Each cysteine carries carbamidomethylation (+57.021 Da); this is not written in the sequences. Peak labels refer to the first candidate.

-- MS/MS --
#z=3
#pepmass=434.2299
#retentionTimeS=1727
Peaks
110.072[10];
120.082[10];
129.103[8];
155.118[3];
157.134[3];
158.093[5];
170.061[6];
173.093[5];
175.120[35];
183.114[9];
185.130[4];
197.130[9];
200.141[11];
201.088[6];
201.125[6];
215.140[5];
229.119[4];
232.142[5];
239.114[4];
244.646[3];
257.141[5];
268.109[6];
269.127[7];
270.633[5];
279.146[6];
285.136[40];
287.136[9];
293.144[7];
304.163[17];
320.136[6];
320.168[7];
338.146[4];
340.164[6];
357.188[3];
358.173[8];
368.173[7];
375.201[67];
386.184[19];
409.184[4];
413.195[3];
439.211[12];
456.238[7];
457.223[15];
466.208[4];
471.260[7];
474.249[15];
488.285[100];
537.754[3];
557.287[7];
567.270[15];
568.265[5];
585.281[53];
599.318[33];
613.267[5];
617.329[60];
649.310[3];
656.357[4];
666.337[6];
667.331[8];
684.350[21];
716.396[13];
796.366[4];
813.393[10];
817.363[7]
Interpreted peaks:
110.07  immonium H
120.08  immonium F
157.13  int(LA-CO)
158.09  y1-NH3+
173.09  int(TA)
175.12  y1+
185.13  int(LA)
201.09  int(AE)
201.13  int(VE-CO)
229.12  int(VE)
239.11  int(HT)
244.65  y4++
257.14  a2+
285.14  b2+
287.14  y2-NH3+
293.14  b5++
304.16  y2+
357.19  y3-H2O+
358.17  y3-NH3+
368.17  b3-H2O+
375.20  y3+
386.18  b3+
439.21  b4-H2O+
457.22  b4+
471.26  y4-NH3+
488.29  y4+
557.29  a5+
567.27  b5-H2O+
585.28  b5+
599.32  y5-H2O+
617.33  y5+
656.36  a6+
666.34  b6-H2O+
684.35  b6+
716.40  y6+
796.37  b7-NH3+
813.39  b7+
Candidate: FHTAQVELAER
Chance of being right: 0.99
PTMs: none; Molecular formula: C57H89N17O18; Monoisotopic mass: 1299.6571 Da; Precursor mass error: +8.2 ppm; Share of listed intensity explained: 79%; Bonds covered: 9 of 10; Protein match: Protein Wnt-4 (WNT4, P56705); Species: Homo sapiens; Precursor neutral mass: 1299.668 Da

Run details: In terms of species, the sample is from Homo sapiens. Frag. method: HCD.